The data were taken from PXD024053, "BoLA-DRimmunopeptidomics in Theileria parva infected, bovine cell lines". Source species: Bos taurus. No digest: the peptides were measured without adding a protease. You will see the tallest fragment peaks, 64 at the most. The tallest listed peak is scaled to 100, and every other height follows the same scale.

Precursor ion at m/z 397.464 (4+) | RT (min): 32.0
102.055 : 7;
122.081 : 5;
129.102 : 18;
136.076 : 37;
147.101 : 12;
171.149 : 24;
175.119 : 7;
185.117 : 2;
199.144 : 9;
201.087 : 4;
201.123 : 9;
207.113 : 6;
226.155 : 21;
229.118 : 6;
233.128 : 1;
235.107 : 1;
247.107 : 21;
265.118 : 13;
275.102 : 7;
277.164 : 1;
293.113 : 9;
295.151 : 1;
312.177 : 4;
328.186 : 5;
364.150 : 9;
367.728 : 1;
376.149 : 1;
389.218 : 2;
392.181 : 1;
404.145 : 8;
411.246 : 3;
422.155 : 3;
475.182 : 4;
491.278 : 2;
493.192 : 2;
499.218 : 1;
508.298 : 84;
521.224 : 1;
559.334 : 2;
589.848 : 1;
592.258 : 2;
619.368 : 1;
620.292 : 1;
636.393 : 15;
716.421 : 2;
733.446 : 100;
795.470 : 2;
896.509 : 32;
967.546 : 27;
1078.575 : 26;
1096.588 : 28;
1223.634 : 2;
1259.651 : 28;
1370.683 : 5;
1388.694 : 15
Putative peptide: VVEYEAYPKPVHR (99%)
Theoretical neutral mass: 1585.8253 Da | Matched intensity: 88% | Backbone bonds with an ion: 11 of 12 | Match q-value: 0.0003 | Observed mass: 1585.827 Da
Labelled peaks:
| m/z | ion |
|---|---|
| 733.446 | y6 |
| 508.298 | y4 |
| 136.076 | imm. Y |
| 896.509 | y7 |
| 1259.651 | y10 |
| 1096.588 | y9 |
| 967.546 | y8 |
| 1078.575 | y9-H2O |
| 171.149 | a2 |
| 226.155 | internal PK |
| 636.393 | y5 |
| 1388.694 | y11 |
| 265.118 | internal EY-CO |
| 293.113 | internal EY |
| 364.150 | internal YEA |
| 201.123 | internal VE-CO |
| 199.144 | b2 |
| 404.145 | internal EYE-H2O |
| 275.102 | internal EY-H2O |
| 175.119 | y1 |
| 102.055 | imm. E |
| 207.113 | internal AY-CO |
| 229.118 | internal VE |
| 1370.683 | y11-H2O |
| 328.186 | b3 |
| 312.177 | y2 |
| 201.087 | internal EA |
| 422.155 | internal EYE |
| 411.246 | y3 |
| 493.192 | internal EYEA |
| 716.421 | y6-NH3 |
| 389.218 | internal YPK |
| 559.334 | internal PKPVH |
| 235.107 | internal AY |
| 295.151 | y2-NH3 |
| 620.292 | b5 |
| 619.368 | y5-NH3 |
| 392.181 | internal VEY |
| 521.224 | internal VEYE |